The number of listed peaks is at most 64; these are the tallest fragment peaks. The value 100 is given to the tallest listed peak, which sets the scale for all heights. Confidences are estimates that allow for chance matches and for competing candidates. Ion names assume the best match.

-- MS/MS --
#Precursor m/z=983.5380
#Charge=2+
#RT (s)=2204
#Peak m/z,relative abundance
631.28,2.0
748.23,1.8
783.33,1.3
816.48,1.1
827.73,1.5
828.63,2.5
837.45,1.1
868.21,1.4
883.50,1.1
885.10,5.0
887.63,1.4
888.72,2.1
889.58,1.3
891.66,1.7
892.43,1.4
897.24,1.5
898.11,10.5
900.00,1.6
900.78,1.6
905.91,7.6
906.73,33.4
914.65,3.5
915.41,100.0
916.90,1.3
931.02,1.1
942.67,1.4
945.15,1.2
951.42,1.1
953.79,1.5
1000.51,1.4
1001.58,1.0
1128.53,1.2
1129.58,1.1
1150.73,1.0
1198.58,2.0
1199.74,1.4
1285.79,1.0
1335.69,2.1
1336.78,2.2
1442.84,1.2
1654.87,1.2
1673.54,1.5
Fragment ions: 905.91 = b19^2; 1335.69 = y13; 1336.78 = y13 iso1
First choice: SAASSARGQAIKNAKAAARH [0.90]
PTMs: none
Matched intensity: 6%
Cleavages seen: 2 of 19
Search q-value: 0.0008
Protein match: Large ribosomal subunit protein eL24A (rpl2401, Q92354)
Protein positions: 130-149
Observed mass: 1965.061 Da
Termini: one end was not made by the enzyme
Order not shown by the fragments: S1-R7, G8-R19

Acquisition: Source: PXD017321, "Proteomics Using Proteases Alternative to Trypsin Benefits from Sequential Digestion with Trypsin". The sample analysed here came from Schizosaccharomyces pombe OY26. Experimental condition: strain: oy26; material: whole cell lysate; extract: in-gel digest with AspN. Digested with Asp-N. Note that the data were acquired on LTQ Orbitrap Elite with CID fragmentation. Fragment m/z values are accurate only to about 0.5.